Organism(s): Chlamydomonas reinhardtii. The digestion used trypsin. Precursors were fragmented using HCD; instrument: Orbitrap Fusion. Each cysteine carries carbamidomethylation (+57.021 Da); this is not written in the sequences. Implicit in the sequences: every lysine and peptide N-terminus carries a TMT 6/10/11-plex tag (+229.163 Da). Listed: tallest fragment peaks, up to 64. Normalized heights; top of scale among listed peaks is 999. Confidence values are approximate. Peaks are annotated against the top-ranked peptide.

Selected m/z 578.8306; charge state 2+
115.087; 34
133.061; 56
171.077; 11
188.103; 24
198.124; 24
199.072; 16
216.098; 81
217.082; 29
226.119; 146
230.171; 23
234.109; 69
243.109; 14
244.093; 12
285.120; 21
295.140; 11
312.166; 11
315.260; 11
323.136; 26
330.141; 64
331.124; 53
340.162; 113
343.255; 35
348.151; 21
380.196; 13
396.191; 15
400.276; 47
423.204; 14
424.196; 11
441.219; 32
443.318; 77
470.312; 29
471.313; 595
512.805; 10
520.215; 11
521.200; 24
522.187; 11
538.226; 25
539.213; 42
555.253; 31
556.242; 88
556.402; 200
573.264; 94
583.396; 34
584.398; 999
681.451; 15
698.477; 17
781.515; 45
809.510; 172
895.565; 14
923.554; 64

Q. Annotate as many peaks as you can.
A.
584.398  b4
471.313  b3
556.402  a4
809.510  b6
226.119  PQ internal
340.162  PQN internal
573.264  y5
556.242  y5-NH3
216.098  y2-H2O
443.318  a3
234.109  y2
330.141  y3-H2O
923.554  b7
133.061  y1
331.124  y3-NH3
400.276  b2
781.515  a6
343.255  b1
555.253  y5-H2O
217.082  y2-NH3
198.124  PQ-CO internal
230.171  cleaved tag
348.151  y3
681.451  b5
243.109  QN internal
315.260  a1

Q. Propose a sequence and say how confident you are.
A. LGAIPQNTN
Match confidence: 0.99
Other contenders: none close